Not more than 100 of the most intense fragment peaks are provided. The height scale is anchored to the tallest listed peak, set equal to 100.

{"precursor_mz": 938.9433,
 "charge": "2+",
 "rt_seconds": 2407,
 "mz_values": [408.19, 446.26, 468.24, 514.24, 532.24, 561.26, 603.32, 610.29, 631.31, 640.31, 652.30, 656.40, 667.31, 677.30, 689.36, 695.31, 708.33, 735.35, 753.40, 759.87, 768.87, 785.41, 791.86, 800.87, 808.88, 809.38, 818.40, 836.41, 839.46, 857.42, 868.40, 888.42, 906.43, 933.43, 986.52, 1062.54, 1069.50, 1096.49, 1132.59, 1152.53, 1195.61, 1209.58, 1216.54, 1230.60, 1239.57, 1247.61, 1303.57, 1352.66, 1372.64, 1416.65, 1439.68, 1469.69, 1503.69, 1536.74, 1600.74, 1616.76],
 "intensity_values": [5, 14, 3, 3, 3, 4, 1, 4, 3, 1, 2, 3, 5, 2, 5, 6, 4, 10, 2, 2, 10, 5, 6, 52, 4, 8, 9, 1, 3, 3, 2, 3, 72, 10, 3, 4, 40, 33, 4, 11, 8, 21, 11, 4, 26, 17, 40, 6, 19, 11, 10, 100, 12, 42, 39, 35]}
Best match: no confident match

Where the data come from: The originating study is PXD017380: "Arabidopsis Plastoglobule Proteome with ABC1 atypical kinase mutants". The sample derives from Arabidopsis thaliana. Experimental condition: strain: Col-0; time: 2.5 weeks growth; medium: soil, 16 hour photoperiod. Enzymatic digestion was performed using trypsin. The peptides were measured on Q Exactive.